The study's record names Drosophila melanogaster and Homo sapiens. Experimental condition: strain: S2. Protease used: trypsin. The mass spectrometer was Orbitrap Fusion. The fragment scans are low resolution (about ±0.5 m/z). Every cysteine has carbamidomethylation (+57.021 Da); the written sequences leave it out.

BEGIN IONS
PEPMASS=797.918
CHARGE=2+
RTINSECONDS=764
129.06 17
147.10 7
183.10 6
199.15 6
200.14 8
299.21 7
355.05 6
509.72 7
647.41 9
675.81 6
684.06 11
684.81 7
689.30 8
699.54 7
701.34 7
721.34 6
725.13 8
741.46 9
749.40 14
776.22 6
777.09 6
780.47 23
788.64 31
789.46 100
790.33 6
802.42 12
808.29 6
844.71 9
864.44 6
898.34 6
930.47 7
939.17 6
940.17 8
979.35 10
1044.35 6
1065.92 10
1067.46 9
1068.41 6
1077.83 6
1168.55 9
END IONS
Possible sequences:
  QVAQTHQIEISGQR (confidence 98%)
PTMs: none | Explained intensity: 23% | Bonds covered: 6 of 13 | Protein's organism: Drosophila melanogaster | Neutral mass: 1593.821 Da | Residues the ladder does not order: Q1-A3, E9-R14
Peak assignments: a2 at 200.14, b3 at 299.21, y6 at 689.30, b7-NH3 at 776.22, precursor-H2O++ at 788.64, y7 at 802.42, y8 at 930.47, y9 at 1067.46, y9 isotope at 1068.41, y10 at 1168.55